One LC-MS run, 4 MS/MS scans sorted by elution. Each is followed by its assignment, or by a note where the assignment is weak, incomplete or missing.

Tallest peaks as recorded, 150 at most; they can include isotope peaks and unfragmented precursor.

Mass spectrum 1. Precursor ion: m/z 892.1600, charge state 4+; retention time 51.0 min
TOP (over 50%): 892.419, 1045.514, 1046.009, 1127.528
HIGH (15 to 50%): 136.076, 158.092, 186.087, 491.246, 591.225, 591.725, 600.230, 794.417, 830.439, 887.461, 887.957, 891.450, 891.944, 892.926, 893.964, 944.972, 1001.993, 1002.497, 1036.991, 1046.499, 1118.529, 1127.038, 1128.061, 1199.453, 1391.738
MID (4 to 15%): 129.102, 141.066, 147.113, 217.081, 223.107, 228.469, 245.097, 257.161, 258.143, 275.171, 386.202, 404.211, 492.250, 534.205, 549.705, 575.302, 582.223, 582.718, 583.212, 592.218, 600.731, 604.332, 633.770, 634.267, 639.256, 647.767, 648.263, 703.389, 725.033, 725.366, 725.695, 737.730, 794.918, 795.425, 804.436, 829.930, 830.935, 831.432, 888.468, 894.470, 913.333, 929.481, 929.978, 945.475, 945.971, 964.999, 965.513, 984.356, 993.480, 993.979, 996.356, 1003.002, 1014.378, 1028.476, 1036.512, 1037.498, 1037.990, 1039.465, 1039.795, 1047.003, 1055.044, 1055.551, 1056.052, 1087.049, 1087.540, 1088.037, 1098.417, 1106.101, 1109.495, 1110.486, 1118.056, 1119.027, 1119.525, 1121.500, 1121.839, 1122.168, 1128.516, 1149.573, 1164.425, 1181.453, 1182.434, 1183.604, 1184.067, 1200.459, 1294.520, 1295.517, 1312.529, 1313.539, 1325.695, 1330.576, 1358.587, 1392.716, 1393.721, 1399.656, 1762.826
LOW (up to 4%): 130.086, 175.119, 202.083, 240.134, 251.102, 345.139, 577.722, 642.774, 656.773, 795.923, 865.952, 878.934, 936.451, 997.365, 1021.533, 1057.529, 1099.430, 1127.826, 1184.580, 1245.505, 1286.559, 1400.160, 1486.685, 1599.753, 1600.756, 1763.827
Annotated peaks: 147.11 [y1 +K], 275.17 [y2 +Q], 404.21 [y3 +E], 491.25 [y4 +S], 604.33 [y5 +I], 703.39 [y6 +V], 804.44 [y7 +T], 830.44 [y15^2+], 887.46 [y16^2+ +N], 944.97 [y17^2+ +D], 1001.99 [y18^2+ +N], 1045.51 [y19^2+ +S], 1127.04 [y20^2+ +Y], 1183.60 [y21^2+ +L], 186.09 [b2 +NA], 984.36 [b9], 1098.42 [b10 +N], 549.71 [b10^2+], 1199.45 [b11 +T], 600.23 [b11^2+], 1312.53 [b12 +L], 656.77 [b12^2+], 129.10 [y1-18], 130.09 [y1-17], 257.16 [y2-18], 258.14 [y2-17], 386.20 [y3-18], 878.93 [y16-17^2+], 936.45 [y17-17^2+], 993.48 [y18-17^2+], 1036.51 [y19-18^2+], 1036.99 [y19-17^2+], 1118.06 [y20-18^2+], 1118.53 [y20-17^2+], 1181.45 [b11-18], 1182.43 [b11-17], 591.23 [b11-18^2+], 1294.52 [b12-18], 1295.52 [b12-17], 647.77 [b12-18^2+], 158.09 [a2], 202.08 [internal-SN], 217.08 [internal-SE], 223.11 [internal-YS-28], 251.10 [internal-YS], 345.14 [internal-ENT], 136.08 [Imm-Y], 492.25 [y4 M+1], 591.73 [b11-18^2+ M+1], 600.73 [b11^2+ M+1], 648.26 [b12-18^2+ M+1], 830.94 [y15^2+ M+1], 831.43 [y15^2+ M+2], 887.96 [y16^2+ M+1], 945.48 [y17^2+ M+1], 945.97 [y17^2+ M+2], 993.98 [y18-17^2+ M+1], 1002.50 [y18^2+ M+1], 1003.00 [y18^2+ M+2], 1037.50 [y19-17^2+ M+1], 1046.01 [y19^2+ M+1], 1119.03 [y20-17^2+ M+1], 1119.53 [y20-17^2+ M+2], 1200.46 [b11 M+1], 1313.54 [b12 M+1]
Match: NASEDNHSENTLYSNDNGSNLQREATVISEQK at M+1
ID confidence: 99%
Competing matches: n/a
Theoretical neutral mass: 3563.5997 Da | Intensity explained: 51% | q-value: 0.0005 | Stretches of unproven order: N1-A2, S3-E9, G18-A25

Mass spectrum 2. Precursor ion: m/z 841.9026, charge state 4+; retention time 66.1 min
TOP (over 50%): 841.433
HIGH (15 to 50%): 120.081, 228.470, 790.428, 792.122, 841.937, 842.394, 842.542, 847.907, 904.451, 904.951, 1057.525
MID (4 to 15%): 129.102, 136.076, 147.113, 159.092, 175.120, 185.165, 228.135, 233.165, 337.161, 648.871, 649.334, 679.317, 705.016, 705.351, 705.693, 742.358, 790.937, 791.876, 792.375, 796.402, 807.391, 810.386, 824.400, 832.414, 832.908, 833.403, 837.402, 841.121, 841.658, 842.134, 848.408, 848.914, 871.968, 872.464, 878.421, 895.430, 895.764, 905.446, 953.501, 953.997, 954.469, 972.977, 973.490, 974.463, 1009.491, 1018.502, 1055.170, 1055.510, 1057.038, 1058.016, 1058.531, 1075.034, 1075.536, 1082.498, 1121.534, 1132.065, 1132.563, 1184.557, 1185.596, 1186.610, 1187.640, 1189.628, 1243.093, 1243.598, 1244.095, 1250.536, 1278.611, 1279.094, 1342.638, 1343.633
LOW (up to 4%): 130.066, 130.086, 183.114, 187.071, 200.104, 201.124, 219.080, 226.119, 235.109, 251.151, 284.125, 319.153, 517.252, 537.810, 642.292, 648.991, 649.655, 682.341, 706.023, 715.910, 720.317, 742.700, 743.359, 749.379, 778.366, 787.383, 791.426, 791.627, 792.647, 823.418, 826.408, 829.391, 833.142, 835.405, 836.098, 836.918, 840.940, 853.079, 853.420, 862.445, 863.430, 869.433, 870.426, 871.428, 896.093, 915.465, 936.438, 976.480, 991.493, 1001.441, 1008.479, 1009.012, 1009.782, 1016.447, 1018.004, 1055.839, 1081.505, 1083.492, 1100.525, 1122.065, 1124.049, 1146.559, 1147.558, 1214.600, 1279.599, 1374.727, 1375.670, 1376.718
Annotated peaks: 175.12 [y1 +R], 537.81 [y10^2+], 682.34 [y13^2+ +CGE], 796.40 [y15^2+ +VE], 847.91 [y16^2+ +C], 904.45 [y17^2+ +I], 972.98 [y18^2+ +H], 648.99 [y18^3+], 1057.04 [y20^2+ +PA], 705.02 [y20^3+], 1121.53 [y21^2+ +E], 1214.60 [y23^2+ +GE], 1243.09 [y24^2+ +G], 1278.61 [y25^2+ +A], 1342.64 [y27^2+ +GA], 895.43 [y27^3+], 1009.49 [y31^3+], 1055.17 [y32^3+ +H], 791.63 [y32^4+], 200.10 [b2 +AQ], 337.16 [b3 +H], 679.32 [b7], 807.39 [b9 +GA], 878.42 [b10 +A], 1250.54 [b14], 1186.61 [y11-17], 787.38 [y15-18^2+], 319.15 [b3-18], 974.46 [b12-18], 228.14 [internal-GLG], 120.08 [Imm-F], 705.35 [y20^3+ M+1], 791.88 [y32^4+ M+1], 792.12 [y32^4+ M+2], 792.38 [y32^4+ M+3], 848.41 [y16^2+ M+1], 848.91 [y16^2+ M+2], 895.76 [y27^3+ M+1], 896.09 [y27^3+ M+2], 904.95 [y17^2+ M+1], 905.45 [y17^2+ M+2], 1055.51 [y32^3+ M+1], 1055.84 [y32^3+ M+2], 1243.60 [y24^2+ M+1], 1244.10 [y24^2+ M+2]
Match: AQHGDGLGAAGGEEPAHICVECGEGFVQGAALRR at M+2
ID confidence: 90%
Competing matches: n/a
Theoretical neutral mass: 3361.5680 Da | Intensity explained: 32% | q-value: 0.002 | Stretches of unproven order: A1-Q2, G4-L7, G8-A9, G12-E13, P15-A16, V20-E21, C22-E24, G25-R33

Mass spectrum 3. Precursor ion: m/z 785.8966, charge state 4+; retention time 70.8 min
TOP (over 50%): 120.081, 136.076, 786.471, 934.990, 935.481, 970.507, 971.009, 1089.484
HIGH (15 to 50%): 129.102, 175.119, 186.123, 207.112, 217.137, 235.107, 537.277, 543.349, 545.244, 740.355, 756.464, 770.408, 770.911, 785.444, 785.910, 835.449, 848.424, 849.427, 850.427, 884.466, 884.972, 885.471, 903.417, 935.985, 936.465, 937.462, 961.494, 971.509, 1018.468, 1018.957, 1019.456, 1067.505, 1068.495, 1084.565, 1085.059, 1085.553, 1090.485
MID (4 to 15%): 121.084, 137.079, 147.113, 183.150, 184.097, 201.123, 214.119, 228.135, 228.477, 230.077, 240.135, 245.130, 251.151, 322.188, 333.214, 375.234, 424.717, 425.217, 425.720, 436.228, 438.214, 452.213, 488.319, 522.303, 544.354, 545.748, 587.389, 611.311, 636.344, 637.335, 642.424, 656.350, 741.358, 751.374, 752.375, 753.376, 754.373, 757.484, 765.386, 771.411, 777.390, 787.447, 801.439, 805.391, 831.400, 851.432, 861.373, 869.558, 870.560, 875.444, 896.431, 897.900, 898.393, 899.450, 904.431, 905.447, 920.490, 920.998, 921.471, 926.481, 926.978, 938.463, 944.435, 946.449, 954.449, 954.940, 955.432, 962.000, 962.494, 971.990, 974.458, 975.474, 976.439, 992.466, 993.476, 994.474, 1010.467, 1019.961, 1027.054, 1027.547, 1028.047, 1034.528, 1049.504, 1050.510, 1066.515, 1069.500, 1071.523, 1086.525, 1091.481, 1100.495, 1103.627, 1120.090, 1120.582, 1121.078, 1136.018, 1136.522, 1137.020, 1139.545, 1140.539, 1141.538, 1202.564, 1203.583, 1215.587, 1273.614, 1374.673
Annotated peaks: 147.11 [y1 +K], 333.21 [y3 +SV], 543.35 [y5 +PI], 642.42 [y6 +V], 756.46 [y7 +N], 869.56 [y8 +L], 1103.63 [y10 +YA], 884.47 [y23^3+], 970.51 [y25^3+ +EE], 230.08 [b2 +ND], 897.90 [b15^2+], 954.45 [b16^2+ +L], 1018.47 [b17^2+ +Q], 129.10 [y1-18], 136.08 [Imm-Y], 137.08 [Imm-Y M+1], 544.35 [y5 M+1], 870.56 [y8 M+1]
Match: NDEEQMETHERLPQGLQYALNVPISVK at M+2
ID confidence: 80%
Competing matches: none of these - 20%

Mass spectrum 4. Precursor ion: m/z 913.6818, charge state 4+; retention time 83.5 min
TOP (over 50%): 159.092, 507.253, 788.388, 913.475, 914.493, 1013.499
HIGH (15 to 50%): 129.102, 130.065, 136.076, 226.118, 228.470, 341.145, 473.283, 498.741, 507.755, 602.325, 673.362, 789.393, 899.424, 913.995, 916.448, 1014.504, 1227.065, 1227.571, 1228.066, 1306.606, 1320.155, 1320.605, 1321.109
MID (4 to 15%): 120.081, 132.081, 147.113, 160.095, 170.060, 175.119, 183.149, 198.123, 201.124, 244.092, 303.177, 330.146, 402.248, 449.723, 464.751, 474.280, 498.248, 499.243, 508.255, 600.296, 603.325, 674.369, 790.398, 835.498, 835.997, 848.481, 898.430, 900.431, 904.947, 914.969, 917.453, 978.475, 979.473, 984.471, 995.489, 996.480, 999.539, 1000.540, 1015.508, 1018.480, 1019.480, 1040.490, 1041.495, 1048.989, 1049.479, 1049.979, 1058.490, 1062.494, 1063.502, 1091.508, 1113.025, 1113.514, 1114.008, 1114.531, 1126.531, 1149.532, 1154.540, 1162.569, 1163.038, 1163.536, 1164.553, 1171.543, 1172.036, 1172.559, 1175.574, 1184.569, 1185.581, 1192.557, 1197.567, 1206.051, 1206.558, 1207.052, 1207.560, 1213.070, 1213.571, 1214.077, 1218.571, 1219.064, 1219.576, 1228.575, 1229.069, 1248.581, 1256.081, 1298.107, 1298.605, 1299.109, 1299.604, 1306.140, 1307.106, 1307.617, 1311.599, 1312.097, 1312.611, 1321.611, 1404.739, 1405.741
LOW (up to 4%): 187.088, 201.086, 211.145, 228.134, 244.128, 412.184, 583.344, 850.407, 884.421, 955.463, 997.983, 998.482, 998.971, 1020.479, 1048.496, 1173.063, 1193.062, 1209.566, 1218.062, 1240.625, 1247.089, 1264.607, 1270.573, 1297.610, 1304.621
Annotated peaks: 175.12 [y1 +R], 303.18 [y2 +Q], 402.25 [y3 +V], 473.28 [y4 +A], 602.33 [y5 +E], 673.36 [y6 +A], 788.39 [y7 +D], 916.45 [y8 +Q], 1013.50 [y9 +P], 507.25 [y9^2+], 600.30 [y10^2+ +W], 1062.49 [b19^2+], 1163.04 [b22^2+ +GSG], 1227.07 [b23^2+ +Q], 898.43 [y8-18], 899.42 [y8-17], 449.72 [y8-18^2+], 995.49 [y9-18], 996.48 [y9-17], 498.25 [y9-18^2+], 498.74 [y9-17^2+], 1218.06 [b23-18^2+], 1311.60 [b24-17^2+], 198.12 [internal-D(-h2o)K-28], 201.09 [internal-AE], 201.12 [internal-TV], 226.12 [internal-D(-h2o)K], 228.13 [internal-VQ], 244.09 [internal-QD], 341.15 [internal-PQD], 412.18 [internal-PQDA], 136.08 [Imm-Y], 159.09 [Imm-W], 160.10 [Imm-W M+1], 499.24 [y9-17^2+ M+1], 507.76 [y9^2+ M+1], 508.26 [y9^2+ M+2], 603.33 [y5 M+1], 674.37 [y6 M+1], 789.39 [y7 M+1], 790.40 [y7 M+2], 900.43 [y8-17 M+1], 917.45 [y8 M+1], 1014.50 [y9 M+1], 1015.51 [y9 M+2], 1163.54 [b22^2+ M+1], 1218.57 [b23-18^2+ M+1], 1219.06 [b23-18^2+ M+2], 1227.57 [b23^2+ M+1], 1228.07 [b23^2+ M+2], 1228.58 [b23^2+ M+3], 1312.10 [b24-17^2+ M+1]
Match: LD(-h2o)KPCPAYVEPM(ox)TVVCHLEGSGQWPQDAEAVQR
ID confidence: 10%
Competing matches: LDKPCPAYVEPM(ox)T(-h2o)VVCHLEGSGQWPQDAEAVQR - 10%; LDKPCPAYVEPM(ox)TVVCHLE(-h2o)GSGQWPQDAEAVQR - 5%; LDKPCPAYVE(-h2o)PM(ox)TVVCHLEGSGQWPQDAEAVQR - 5%; none of these - 70%
The site of the modification is ambiguous.

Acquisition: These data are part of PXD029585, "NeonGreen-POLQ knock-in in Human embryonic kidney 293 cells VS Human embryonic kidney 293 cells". The biological source of the sample is Homo sapiens. The sample: strain: HEK-293T; material: nuclear extract; extract: mNeonGreen-Trap immunoprecipitation. The protease here was trypsin. How were the spectra acquired? On Orbitrap Exploris 480, using HCD.